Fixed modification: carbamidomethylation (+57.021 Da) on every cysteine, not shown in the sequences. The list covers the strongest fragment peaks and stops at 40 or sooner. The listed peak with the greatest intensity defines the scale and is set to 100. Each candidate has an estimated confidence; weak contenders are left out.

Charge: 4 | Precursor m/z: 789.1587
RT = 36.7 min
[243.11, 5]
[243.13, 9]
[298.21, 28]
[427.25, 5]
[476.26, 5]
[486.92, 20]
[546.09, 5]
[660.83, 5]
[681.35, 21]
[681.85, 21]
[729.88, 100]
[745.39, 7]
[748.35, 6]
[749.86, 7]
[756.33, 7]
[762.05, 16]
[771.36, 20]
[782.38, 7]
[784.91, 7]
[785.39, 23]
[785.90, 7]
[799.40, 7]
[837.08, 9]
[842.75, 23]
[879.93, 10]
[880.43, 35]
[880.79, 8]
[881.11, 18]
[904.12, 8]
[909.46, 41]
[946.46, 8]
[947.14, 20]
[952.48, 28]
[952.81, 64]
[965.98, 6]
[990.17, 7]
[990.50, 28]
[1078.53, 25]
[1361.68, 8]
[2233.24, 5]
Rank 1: ALIESLNQKPQTAGDQPPPTDTTHATHRK isolated at M+1 [0.90]
Modified residues: none; Chemical formula: C134H218N42O46; Calculated monoisotopic mass: 3151.6010 Da; Protein match: DnaJ homolog subfamily B member 12 (DNAJB12, Q9NXW2); Protein positions: 45-73; Taxon: Homo sapiens; Residues whose order the peaks leave open: A1-L2, S5-L6, N7-Q8, P10-Q11, T12-A13, G14-Q16, P18-D21, T22-K29
Explained peaks: {"243.11": "NQ internal", "243.13": "IE internal", "298.21": "b3", "427.25": "b4", "476.26": "y8++", "486.92": "y13+++", "681.35": "y12++", "681.85": "y12++ isotope", "729.88": "y13++", "762.05": "y21+++", "784.91": "y14-H2O++", "785.39": "y14-NH3++", "842.75": "y23+++", "879.93": "y16++", "909.46": "y25+++", "952.48": "y26+++", "965.98": "y18++", "990.17": "y27+++", "990.50": "y27+++ isotope", "1078.53": "y20++", "1361.68": "y12"}

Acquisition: The sample under study is from Homo sapiens. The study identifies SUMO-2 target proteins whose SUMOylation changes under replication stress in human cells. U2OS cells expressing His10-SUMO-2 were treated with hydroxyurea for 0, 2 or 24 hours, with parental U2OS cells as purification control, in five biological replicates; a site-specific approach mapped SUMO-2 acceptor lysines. Recorded for this sample: strain: U2OS; treatment: hydroxyurea; time: 2 h; extract: His10-SUMO-2 conjugate purification (denaturing). Digestion was done with trypsin. These are HCD spectra.